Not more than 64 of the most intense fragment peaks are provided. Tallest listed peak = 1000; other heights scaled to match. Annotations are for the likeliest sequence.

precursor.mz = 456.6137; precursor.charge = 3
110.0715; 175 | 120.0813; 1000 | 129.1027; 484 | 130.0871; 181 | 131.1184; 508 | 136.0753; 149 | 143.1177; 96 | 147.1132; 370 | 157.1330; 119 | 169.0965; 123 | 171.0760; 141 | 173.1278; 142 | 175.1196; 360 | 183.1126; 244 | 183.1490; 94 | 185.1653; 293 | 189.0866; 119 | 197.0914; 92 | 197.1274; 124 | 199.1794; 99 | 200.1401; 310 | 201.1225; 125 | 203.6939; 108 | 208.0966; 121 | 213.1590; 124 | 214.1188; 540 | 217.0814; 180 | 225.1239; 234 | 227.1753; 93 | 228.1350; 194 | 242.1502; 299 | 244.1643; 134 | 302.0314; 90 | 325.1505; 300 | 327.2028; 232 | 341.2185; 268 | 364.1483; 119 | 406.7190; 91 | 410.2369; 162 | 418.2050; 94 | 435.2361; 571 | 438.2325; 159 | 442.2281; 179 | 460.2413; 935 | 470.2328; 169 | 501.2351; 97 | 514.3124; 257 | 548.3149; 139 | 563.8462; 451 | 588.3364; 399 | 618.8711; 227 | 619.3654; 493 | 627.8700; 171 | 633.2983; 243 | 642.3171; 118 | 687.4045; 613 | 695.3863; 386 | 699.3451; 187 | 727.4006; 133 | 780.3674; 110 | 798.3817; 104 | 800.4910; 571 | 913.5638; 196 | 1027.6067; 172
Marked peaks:
| m/z | ion |
|---|---|
| 147.1132 | y1 |
| 460.2413 | y4 |
| 588.3364 | y5 |
| 687.4045 | y6 |
| 800.4910 | y7 |
| 1027.6067 | y9 |
| 514.3124 | y9^2 |
| 563.8462 | y10^2 |
| 627.8700 | y11^2 |
| 242.1502 | b2 |
| 341.2185 | b3 |
| 129.1027 | y1-H2O |
| 130.0871 | y1-NH3 |
| 442.2281 | y4-H2O |
| 618.8711 | y11-H2O^2 |
| 619.3654 | y11-NH3^2 |
| 225.1239 | b2-NH3 |
| 438.2325 | b4-NH3 |
| 327.2028 | int(VNL) |
Sequences that fit:
1. LQVNLLVKPSEK	99%
Mods: none
Formula: C62H110N16O18
Calculated mass: 1366.8184 Da
Share of listed intensity explained: 42%
Bond coverage: 8 of 11
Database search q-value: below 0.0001
From protein: Platelet glycoprotein 4 (CD36, P16671)
Measured neutral mass: 1366.819 Da

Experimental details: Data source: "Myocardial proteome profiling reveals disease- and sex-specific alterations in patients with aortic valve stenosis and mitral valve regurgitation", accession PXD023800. Sample organism: Homo sapiens. Left ventricular myocardial biopsies from patients with aortic valve stenosis, mitral valve regurgitation and healthy donor hearts were profiled by label-free proteomics to find disease- and sex-specific protein changes. Individual samples were measured on an Orbitrap Fusion, and a pooled reference peptide mix from all groups was measured on a Q Exactive HF-X. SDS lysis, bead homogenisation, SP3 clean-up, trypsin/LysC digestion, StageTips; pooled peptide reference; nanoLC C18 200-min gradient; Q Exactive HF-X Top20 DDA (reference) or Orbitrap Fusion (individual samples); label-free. Conditions of this sample: run type: pooled QC; method: Q Exactive HF-X, label-free data-dependent acquisition, unfractionated. Protein cleavage by trypsin. Dissociation method: HCD.